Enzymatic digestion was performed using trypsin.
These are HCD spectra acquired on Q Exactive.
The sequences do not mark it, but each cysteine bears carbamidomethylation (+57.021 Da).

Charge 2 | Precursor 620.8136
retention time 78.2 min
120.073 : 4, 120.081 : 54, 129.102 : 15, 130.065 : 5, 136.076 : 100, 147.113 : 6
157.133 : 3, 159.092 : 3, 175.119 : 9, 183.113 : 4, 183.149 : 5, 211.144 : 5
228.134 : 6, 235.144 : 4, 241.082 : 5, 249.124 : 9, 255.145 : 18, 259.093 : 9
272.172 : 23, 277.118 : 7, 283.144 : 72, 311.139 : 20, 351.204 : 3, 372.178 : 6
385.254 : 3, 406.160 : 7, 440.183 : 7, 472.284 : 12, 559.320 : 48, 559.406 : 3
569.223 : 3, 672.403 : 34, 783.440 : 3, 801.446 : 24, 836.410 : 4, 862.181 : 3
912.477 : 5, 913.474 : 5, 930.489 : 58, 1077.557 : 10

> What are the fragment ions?
120.081,immonium F
136.076,immonium Y
175.119,y1
183.149,int(IP-CO)
211.144,int(IP)
241.082,int(EE-H2O)
249.124,int(FE-CO)
255.145,y2-NH3
259.093,int(EE)
272.172,y2
277.118,int(FE)
283.144,a2
311.139,b2
372.178,int(EEI)
385.254,y3
406.160,int(FEE)
440.183,b3
472.284,y4
559.320,y5
569.223,b4
672.403,y6
783.440,y7-H2O
801.446,y7
912.477,y8-H2O
913.474,y8-H2O+i
930.489,y8
1077.557,y9

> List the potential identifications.
YFEEISSIPR
Assignment confidence: 99%

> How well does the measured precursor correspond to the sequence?
Theory gives m/z 620.8141; the error is then -0.7 ppm.

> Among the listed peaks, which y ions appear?
y1, y2, y3, y4, y5, y6, y7, y8 and y9.